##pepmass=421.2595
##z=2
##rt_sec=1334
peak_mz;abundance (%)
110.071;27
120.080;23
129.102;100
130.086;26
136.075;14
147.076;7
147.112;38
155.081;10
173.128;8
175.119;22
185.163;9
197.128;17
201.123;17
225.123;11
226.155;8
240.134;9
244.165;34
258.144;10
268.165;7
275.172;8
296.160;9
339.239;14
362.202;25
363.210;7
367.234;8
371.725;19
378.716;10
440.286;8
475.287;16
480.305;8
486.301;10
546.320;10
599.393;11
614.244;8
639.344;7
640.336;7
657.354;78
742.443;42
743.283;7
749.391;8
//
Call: VLT[-18.0106]ALSQK (0.85)
Modifications: dehydration on T3
Calculated mass: 840.5069 Da
Mass error: -2.9 ppm
Order not fixed by the main ion series: L2-T3
Peaks accounted for: 129.102: y1-H2O+; 742.443: y7+; 147.112: y1+; 130.086: y1-NH3+; 362.202: y3+; 371.725: y7++; 475.287: y4+; 339.239: a4+; 546.320: y5+; 258.144: y2-NH3+; 185.163: a2+; 367.234: b4+; 275.172: y2+; 363.210: y7-NH3++; 268.165: internal LT[-18.0106]A

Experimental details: Cleavage enzyme: trypsin. Spectra were recorded on Orbitrap Exploris 480 using HCD fragmentation.